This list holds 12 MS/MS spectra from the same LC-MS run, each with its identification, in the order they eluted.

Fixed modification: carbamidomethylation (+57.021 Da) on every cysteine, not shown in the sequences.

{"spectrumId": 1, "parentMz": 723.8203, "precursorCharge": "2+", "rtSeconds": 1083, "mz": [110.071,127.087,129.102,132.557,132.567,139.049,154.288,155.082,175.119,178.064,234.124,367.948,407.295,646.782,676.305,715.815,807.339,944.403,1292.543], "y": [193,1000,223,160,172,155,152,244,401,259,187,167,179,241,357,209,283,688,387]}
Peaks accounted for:
mz,ion
110.071,imm. H
127.087,a2
155.082,b2
175.119,y1
234.124,b3-H2O
646.782,y11++
676.305,y6
807.339,y7
944.403,y8
1292.543,y11
Top candidate: GPPNHHMGPMSER
Match probability: 90%
PTMs: none | Molecular formula: C59H91N21O18S2 | Protein's organism: Homo sapiens

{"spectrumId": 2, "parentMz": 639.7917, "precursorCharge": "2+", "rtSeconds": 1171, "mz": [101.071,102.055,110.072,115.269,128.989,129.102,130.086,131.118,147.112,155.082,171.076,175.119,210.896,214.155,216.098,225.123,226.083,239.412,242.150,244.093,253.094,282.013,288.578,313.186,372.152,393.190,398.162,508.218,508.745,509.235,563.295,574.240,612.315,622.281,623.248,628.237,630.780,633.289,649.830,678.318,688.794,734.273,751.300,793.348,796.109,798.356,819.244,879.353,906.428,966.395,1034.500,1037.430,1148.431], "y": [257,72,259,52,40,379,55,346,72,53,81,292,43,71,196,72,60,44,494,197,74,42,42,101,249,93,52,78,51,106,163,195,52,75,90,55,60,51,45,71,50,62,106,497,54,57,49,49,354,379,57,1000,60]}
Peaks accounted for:
mz,ion
101.071,imm. Q
175.119,y1
214.155,a2
216.098,SQ internal
225.123,b2-NH3
242.150,b2
244.093,QD internal
313.186,b3
372.152,QQD internal
393.190,y3
508.218,y4
574.240,y10-H2O++
623.248,y5
630.780,precursor-H2O++
734.273,y6-NH3
751.300,y6
879.353,y7
966.395,y8
1037.430,y9
Top candidate: IQASQQDDSMR
Match probability: 99%
PTMs: none | Molecular formula: C49H83N17O21S | Protein's organism: Homo sapiens

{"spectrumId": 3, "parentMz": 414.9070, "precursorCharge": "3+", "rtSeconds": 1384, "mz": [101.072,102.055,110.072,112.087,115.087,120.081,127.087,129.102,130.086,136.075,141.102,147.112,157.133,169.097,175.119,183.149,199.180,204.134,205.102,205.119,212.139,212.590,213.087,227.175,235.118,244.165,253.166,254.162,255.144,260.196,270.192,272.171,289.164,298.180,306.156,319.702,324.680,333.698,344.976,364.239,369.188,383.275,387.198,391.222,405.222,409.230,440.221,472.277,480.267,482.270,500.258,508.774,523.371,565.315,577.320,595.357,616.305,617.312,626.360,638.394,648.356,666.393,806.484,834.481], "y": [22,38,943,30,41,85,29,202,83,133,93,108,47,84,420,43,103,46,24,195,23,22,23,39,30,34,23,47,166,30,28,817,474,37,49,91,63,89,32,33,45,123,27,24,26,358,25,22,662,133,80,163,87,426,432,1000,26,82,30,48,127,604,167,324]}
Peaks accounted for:
mz,ion
110.072,imm. H
112.087,imm. R-NH3
141.102,AP-CO internal
169.097,AP internal
175.119,y1
199.180,a2
205.119,y3++
213.087,PD internal
227.175,b2
235.118,HP internal
254.162,y2-H2O
255.144,y2-NH3
270.192,LR internal
272.171,y2
289.164,y5++
298.180,b5++
306.156,PAH internal
324.680,y6++
333.698,b6++
369.188,RPD internal
383.275,b3
391.222,y3-H2O
409.230,y3
480.267,y4
482.270,LRPD internal
500.258,y9-NH3++
508.774,y9++
565.315,y10++
577.320,y5
595.357,b5
638.394,a6
648.356,y6
666.393,b6
806.484,a8
834.481,b8
Top candidate: LLRPDAPAHPR
Match probability: 99%
PTMs: none | Molecular formula: C55H91N19O14

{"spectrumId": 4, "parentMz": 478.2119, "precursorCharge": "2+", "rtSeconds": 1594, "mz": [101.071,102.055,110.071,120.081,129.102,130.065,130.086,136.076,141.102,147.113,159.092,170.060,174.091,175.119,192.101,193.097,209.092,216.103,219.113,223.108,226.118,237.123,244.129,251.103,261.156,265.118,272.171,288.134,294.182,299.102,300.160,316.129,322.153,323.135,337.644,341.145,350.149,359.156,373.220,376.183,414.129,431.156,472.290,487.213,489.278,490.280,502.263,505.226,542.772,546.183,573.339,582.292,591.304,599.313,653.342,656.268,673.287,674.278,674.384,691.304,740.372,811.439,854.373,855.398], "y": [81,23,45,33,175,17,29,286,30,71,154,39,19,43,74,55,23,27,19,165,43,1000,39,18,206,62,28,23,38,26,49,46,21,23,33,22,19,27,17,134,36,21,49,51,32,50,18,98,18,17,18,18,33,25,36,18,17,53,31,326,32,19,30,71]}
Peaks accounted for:
mz,ion
102.055,imm. E
129.102,y1-H2O
130.086,y1-NH3
136.076,imm. Y
147.113,y1
159.092,imm. W
237.123,a2
244.129,y2-NH3
261.156,y2
265.118,b2
288.134,WE-CO internal
316.129,WE internal
322.153,YW-CO internal
337.644,y5-NH3++
350.149,YW internal
359.156,y3-NH3
376.183,y3
431.156,WED internal
487.213,y4-H2O
505.226,y4
674.278,y5-NH3
691.304,y5
854.373,y6
Top candidate: TYWEDNK
Match probability: 99%
PTMs: none | Molecular formula: C43H58N10O15 | Protein's organism: Homo sapiens

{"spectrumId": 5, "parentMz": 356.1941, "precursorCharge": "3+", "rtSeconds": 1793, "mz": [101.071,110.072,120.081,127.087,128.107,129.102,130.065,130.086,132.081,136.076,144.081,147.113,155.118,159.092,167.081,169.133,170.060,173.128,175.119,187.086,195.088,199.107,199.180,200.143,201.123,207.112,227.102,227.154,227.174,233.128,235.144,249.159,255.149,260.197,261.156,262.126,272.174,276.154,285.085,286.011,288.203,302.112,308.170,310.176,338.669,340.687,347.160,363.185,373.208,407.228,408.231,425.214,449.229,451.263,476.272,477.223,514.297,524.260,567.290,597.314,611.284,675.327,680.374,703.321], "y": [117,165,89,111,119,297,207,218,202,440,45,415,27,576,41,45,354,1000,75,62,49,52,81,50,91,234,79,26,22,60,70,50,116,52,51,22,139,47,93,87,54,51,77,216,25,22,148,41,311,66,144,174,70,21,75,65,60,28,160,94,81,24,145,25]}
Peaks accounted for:
mz,ion
110.072,imm. H
129.102,y1-H2O
130.086,y1-NH3
147.113,y1
159.092,imm. W
173.128,a2
195.088,GH internal
199.107,PE-CO internal
201.123,b2
227.102,PE internal
276.154,y2
308.170,LGH internal
340.687,y6++
373.208,y3
425.214,y7-NH3++
567.290,y5
680.374,y6
Top candidate: TVWLGHPEK
Match probability: 99%
PTMs: none | Molecular formula: C50H75N13O13 | Protein's organism: Homo sapiens

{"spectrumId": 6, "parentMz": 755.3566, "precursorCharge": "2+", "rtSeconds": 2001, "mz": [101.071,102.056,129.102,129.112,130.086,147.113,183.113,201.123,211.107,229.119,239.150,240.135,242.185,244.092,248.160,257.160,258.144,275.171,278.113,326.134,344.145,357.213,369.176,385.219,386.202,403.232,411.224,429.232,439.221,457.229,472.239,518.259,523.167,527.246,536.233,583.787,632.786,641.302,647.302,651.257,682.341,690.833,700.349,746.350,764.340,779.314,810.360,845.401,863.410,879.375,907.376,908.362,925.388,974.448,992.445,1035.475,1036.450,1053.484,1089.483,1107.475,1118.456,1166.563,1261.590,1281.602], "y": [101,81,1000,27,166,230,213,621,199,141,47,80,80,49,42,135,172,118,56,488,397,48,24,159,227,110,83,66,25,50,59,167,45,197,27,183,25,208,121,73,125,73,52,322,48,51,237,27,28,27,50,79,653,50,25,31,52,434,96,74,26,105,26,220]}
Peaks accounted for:
mz,ion
101.071,imm. Q
102.056,a1
129.102,y1-H2O
130.086,y1-NH3
147.113,y1
201.123,a2
211.107,b2-H2O
229.119,b2
242.185,LK internal
244.092,DQ internal
257.160,y2-H2O
258.144,y2-NH3
275.171,y2
326.134,b3-H2O
344.145,b3
357.213,DLK internal
385.219,y3-H2O
386.202,y3-NH3
403.232,y3
429.232,a4
439.221,b4-H2O
457.229,b4
472.239,DLKD internal
518.259,y4
523.167,DYED internal
527.246,y8++
536.233,KDYE internal
583.787,y9++
632.786,y10-NH3++
641.302,y10++
647.302,y5
682.341,b6-H2O
690.833,y11++
700.349,b6
746.350,precursor-H2O++
810.360,y6
845.401,b7-H2O
863.410,b7
907.376,y7-H2O
908.362,y7-NH3
925.388,y7
974.448,b8-H2O
992.445,b8
1035.475,y8-H2O
1036.450,y8-NH3
1053.484,y8
1089.483,b9-H2O
1107.475,b9
1166.563,y9
1281.602,y10
Top candidate: EVDLKDYEDQQK
Match probability: 99%
PTMs: none | Molecular formula: C64H100N16O26 | Protein's organism: Homo sapiens

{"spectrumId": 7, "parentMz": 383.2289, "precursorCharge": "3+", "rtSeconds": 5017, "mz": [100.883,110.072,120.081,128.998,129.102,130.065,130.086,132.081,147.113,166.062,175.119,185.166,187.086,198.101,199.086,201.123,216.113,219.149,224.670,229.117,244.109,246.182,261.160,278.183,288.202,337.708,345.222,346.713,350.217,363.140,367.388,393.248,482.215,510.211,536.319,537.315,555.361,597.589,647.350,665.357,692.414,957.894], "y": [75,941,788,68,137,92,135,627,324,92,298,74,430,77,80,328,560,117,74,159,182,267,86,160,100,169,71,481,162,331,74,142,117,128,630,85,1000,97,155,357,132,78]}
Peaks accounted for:
mz,ion
110.072,imm. H
175.119,y1
216.113,a2
244.109,b2
278.183,y5++
288.202,y2
345.222,y3
346.713,y6++
350.217,VIH internal
537.315,y9-NH3++
555.361,y5
692.414,y6
Top candidate: GWVIHPLGLR
Match probability: 99%
PTMs: none | Molecular formula: C55H86N16O11 | Protein's organism: Homo sapiens

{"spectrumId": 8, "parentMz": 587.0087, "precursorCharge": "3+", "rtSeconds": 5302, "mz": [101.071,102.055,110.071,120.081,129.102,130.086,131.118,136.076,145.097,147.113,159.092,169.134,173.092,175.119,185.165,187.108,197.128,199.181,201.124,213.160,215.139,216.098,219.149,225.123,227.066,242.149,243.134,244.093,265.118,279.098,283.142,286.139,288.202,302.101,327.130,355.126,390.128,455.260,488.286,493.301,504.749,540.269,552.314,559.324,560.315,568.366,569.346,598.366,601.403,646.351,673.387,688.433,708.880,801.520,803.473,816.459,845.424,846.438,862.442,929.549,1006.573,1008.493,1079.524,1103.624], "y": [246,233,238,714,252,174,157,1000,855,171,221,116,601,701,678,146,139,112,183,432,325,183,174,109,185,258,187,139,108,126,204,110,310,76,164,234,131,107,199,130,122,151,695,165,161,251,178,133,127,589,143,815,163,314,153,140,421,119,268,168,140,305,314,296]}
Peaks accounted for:
mz,ion
101.071,imm. Q
110.071,imm. H
129.102,y1-H2O
130.086,y1-NH3
147.113,y1
185.165,a2
213.160,b2
455.260,y8++
552.314,y10++
673.387,y6
708.880,y13-NH3++
1006.573,y9
1103.624,y10
Top candidate: VLLQTTPPHVIGQLDK
Match probability: 90%
PTMs: none | Molecular formula: C80H135N21O23 | Protein's organism: Homo sapiens
Further peaks fit a co-eluting peptide: EDGAISTIVLR (2+, m/z 587.33): y1 175.119, y2 288.202, b3 302.101, y5 601.403, y6 688.433, y7 801.520

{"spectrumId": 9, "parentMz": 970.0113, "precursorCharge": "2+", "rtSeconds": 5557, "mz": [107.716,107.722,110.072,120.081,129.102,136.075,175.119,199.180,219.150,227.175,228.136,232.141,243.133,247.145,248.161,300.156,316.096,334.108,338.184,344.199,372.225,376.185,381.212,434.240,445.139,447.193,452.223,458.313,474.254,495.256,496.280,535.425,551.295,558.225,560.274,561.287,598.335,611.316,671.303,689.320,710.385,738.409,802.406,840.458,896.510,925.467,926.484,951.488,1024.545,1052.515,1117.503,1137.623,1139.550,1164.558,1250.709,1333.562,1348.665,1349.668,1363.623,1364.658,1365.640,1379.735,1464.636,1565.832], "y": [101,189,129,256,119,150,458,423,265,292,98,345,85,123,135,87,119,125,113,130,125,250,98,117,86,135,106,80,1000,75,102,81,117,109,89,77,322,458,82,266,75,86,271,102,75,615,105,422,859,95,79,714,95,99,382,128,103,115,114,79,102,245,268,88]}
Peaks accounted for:
mz,ion
110.072,imm. H
129.102,y1-H2O
199.180,a2
227.175,b2
228.136,QV internal
243.133,LE internal
248.161,y2
300.156,LEG internal
316.096,EGM(+15.99)-H2O internal
334.108,EGM(+15.99) internal
447.193,LEGM(+15.99) internal
452.223,SQVH internal
474.254,y4
496.280,b5-CH4SO
560.274,b5
611.316,y5
671.303,b6-H2O
689.320,b6
710.385,y6
802.406,b7
925.467,y8
1024.545,y9
1137.623,y10
1250.709,y11
1379.735,y12
Top candidate: LLEGM(+15.99)ELIVSQVHPETK
Match probability: 99%
PTMs: oxidation on M5 | Molecular formula: C85H143N21O28S | Protein's organism: Homo sapiens

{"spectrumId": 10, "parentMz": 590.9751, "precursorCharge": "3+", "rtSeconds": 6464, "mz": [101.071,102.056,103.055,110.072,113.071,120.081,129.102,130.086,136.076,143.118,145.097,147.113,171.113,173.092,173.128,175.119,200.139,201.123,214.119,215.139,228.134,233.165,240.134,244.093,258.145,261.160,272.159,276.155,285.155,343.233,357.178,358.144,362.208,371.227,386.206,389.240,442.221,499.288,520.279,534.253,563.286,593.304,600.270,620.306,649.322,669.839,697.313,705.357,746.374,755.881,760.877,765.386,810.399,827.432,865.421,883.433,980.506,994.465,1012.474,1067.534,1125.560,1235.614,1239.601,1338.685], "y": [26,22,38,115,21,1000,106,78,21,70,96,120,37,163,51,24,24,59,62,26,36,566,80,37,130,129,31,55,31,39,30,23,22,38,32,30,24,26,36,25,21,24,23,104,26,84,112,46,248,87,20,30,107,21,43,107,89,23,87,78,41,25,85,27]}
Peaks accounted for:
mz,ion
102.056,imm. E
110.072,imm. H
120.081,imm. F
129.102,y1-H2O
130.086,y1-NH3
143.118,AV-CO internal
145.097,TA-CO internal
147.113,y1
171.113,AV internal
173.092,TA internal
200.139,NL-CO internal
214.119,VN internal
215.139,LT internal
228.134,NL internal
233.165,a2
258.145,y2-H2O
261.160,b2
272.159,TAV internal
276.155,y2
285.155,AVN internal
357.178,NLE internal
358.144,PEM internal
362.208,b3
371.227,y3-H2O
386.206,TAVN internal
389.240,y3
442.221,y7++
520.279,y4
563.286,y9++
600.270,PEMLE internal
620.306,y10++
649.322,y5
669.839,y11++
705.357,y12++
746.374,y6
755.881,y13++
865.421,y7-H2O
883.433,y7
994.465,y8-H2O
1012.474,y8
1125.560,y9
1239.601,y10
Top candidate: FLTAVNLEHPEMLEK
Match probability: 99%
PTMs: none | Molecular formula: C80H127N19O24S | Protein's organism: Homo sapiens

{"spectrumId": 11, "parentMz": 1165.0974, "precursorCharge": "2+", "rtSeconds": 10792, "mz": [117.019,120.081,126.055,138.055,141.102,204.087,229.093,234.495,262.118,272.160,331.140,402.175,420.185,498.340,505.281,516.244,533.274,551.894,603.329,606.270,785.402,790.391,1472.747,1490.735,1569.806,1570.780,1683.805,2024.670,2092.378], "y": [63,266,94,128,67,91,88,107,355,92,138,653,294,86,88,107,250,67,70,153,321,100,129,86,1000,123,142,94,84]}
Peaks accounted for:
mz,ion
120.081,imm. F
262.118,b2
272.160,SAI internal
331.140,b3-H2O
402.175,b4-H2O
420.185,b4
516.244,b5-NH3
533.274,b5
606.270,y6
785.402,y15++
790.391,y8
1472.747,y14
1569.806,y15
1683.805,y16
Top candidate: NFSAIINPPQACILAIGASEDK
Match probability: 90%
PTMs: only the fixed ones | Molecular formula: C102H165N27O33S | Protein's organism: Homo sapiens

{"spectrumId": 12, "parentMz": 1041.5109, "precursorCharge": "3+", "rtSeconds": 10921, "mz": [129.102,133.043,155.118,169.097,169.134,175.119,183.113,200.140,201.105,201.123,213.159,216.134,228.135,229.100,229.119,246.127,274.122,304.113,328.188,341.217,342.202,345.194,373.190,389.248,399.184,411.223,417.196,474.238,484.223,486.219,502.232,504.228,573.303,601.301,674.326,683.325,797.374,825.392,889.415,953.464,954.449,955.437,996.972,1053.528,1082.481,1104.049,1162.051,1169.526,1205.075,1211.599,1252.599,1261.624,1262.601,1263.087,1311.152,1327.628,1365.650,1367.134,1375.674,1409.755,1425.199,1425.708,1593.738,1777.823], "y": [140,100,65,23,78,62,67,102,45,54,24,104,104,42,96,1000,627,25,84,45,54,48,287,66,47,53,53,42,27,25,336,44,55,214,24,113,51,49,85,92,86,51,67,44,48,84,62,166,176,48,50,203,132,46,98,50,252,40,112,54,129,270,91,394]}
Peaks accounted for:
mz,ion
133.043,a1
175.119,y1
183.113,IS-H2O internal
201.105,PM-CO internal
201.123,IS internal
213.159,IV internal
216.134,SK internal
229.100,PM internal
229.119,VE internal
246.127,a2
274.122,b2
304.113,SDT internal
328.188,VEV internal
342.202,IVE internal
345.194,a3
373.190,b3
389.248,y3
417.196,ISDT internal
474.238,a4
484.223,b4-H2O
502.232,b4
573.303,a5
601.301,b5
674.326,y11-H2O++
683.325,y11++
797.374,y13++
825.392,y6
889.415,y15++
953.464,y16++
996.972,y17++
1053.528,y18++
1104.049,y19++
1169.526,y9
1205.075,y21++
1261.624,y22++
1311.152,y23++
1365.650,y11
1375.674,y24++
1425.199,y25++
1425.708,y25++ isotope
1593.738,y13
1777.823,y15
Top candidate: CIVEVISDTLSKPSPMPVSQECFETLR
Match probability: 99%
PTMs: only the fixed ones | Molecular formula: C134H220N34O45S3 | Protein's organism: Homo sapiens

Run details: Origin (species): Homo sapiens. Sample conditions: material: tumor tissue; clinical group: adamantinomatous craniopharyngioma. The proteins had been digested by trypsin. Spectra were recorded on Q Exactive Plus using HCD fragmentation.